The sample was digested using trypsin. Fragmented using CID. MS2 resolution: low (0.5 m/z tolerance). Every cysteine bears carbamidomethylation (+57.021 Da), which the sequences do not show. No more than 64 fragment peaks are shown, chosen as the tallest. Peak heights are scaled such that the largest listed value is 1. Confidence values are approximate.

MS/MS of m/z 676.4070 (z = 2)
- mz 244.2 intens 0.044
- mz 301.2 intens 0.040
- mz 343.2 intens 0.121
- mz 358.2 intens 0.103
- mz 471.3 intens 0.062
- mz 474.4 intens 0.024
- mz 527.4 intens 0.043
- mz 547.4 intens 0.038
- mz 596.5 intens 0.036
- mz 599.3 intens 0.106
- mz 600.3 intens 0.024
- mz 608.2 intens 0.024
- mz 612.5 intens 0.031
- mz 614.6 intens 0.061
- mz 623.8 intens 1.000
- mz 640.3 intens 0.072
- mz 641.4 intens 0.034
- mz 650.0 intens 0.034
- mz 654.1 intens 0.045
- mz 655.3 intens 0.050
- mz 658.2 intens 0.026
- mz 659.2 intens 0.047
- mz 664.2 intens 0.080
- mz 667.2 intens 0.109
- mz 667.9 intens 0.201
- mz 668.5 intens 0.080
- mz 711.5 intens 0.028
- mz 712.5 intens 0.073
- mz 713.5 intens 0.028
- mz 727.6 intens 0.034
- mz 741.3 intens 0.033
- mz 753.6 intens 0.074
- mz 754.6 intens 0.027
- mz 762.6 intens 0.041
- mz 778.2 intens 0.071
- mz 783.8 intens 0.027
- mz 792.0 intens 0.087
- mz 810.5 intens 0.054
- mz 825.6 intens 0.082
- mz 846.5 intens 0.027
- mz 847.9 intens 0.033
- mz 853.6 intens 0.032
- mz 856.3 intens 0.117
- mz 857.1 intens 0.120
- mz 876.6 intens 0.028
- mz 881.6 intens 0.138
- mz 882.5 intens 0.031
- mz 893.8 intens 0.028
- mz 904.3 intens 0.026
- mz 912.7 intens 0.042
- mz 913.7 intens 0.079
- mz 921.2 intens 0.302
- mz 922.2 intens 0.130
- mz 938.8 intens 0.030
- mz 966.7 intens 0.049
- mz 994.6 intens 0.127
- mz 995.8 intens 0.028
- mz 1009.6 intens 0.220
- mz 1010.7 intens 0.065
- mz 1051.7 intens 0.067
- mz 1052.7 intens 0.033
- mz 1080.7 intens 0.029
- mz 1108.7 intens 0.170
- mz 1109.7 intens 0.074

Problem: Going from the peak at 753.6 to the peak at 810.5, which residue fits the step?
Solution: They sit 56.9 apart, and that matches glycine (G) (residue mass 57.0).

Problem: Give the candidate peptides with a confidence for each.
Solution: RADAILLGAIGGPK, 0.99

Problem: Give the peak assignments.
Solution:
y(2) 244.2
y(3) 301.2
b(3) 343.2
y(4) 358.2
y(5) 471.3
b(5) 527.4
y(7) 599.3
y(7) iso1 600.3
a(6) 612.5
b(6) 640.3
b(6) iso1 641.4
y(8) 712.5
y(8) iso1 713.5
b(7) 753.6
b(7) iso1 754.6
b(8) 810.5
y(9) 825.6
b(9) 881.6
b(9) iso1 882.5
a(10) 966.7
b(10) 994.6
b(10) iso1 995.8
y(11) 1009.6
y(11) iso1 1010.7
b(11) 1051.7
b(11) iso1 1052.7
b(12) 1108.7
b(12) iso1 1109.7

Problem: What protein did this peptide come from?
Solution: 3-isopropylmalate dehydrogenase (leuB, P65100), residues 65 to 78.

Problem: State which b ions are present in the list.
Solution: b3, b5, b6, b7, b8, b9, b10, b11 and b12.

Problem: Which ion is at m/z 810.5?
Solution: The peak at m/z 810.5 belongs to b(8), i.e. the first 8 residues (RADAILLG), charge 1+.

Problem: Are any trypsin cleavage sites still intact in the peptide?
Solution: 1 altogether: after R1.